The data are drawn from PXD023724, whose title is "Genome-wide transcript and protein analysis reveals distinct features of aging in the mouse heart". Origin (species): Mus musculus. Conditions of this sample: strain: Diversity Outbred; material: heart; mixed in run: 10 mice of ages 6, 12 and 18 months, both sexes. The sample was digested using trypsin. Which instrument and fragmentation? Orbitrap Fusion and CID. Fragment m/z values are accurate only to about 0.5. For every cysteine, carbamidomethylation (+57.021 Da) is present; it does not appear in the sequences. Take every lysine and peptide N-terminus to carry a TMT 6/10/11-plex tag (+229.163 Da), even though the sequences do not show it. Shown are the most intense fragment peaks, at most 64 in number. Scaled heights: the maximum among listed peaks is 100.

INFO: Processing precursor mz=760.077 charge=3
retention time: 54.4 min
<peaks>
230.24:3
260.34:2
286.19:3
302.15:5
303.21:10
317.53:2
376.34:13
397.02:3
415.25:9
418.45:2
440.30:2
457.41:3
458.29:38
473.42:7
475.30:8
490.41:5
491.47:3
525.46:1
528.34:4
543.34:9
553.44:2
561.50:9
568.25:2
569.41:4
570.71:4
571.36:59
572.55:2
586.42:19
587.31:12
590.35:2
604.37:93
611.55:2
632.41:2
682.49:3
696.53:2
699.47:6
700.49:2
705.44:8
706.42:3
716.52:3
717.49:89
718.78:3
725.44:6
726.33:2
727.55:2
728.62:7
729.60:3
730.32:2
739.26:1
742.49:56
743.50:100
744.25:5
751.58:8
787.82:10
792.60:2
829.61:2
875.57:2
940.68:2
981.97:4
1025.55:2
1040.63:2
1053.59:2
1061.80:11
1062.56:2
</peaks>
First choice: SCIDGNSGTSIQSLRPK, probability 85%
Cleavages seen: 6 of 16 | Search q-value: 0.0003 | Source protein: 1-acylglycerol-3-phosphate O-acyltransferase ABHD5 (Abhd5, Q9DBL9) | Precursor neutral mass: 2277.209 Da | Order taken from the database: S1-D4, G5-T9, S10-Q12, L14-R15
Fragment matches:
<peaks>
230.24:3 = ?
260.34:2 = ?
286.19:3 = ?
302.15:5 = ?
303.21:10 = ?
317.53:2 = ?
376.34:13 = y1+
397.02:3 = ?
415.25:9 = y5++
418.45:2 = ?
440.30:2 = ?
457.41:3 = ?
458.29:38 = ?
473.42:7 = y2+
475.30:8 = ?
490.41:5 = ?
491.47:3 = ?
525.46:1 = ?
528.34:4 = ?
543.34:9 = ?
553.44:2 = ?
561.50:9 = b9++
568.25:2 = ?
569.41:4 = ?
570.71:4 = ?
571.36:59 = ?
572.55:2 = ?
586.42:19 = ?
587.31:12 = ?
590.35:2 = ?
604.37:93 = ?
611.55:2 = ?
632.41:2 = ?
682.49:3 = ?
696.53:2 = ?
699.47:6 = ?
700.49:2 = ?
705.44:8 = b4+
706.42:3 = b4+ isotope
716.52:3 = ?
717.49:89 = ?
718.78:3 = ?
725.44:6 = ?
726.33:2 = ?
727.55:2 = ?
728.62:7 = ?
729.60:3 = ?
730.32:2 = ?
739.26:1 = ?
742.49:56 = y4+
743.50:100 = ?
744.25:5 = ?
751.58:8 = ?
787.82:10 = y13++
792.60:2 = ?
829.61:2 = ?
875.57:2 = ?
940.68:2 = ?
981.97:4 = ?
1025.55:2 = ?
1040.63:2 = ?
1053.59:2 = ?
1061.80:11 = ?
1062.56:2 = ?
</peaks>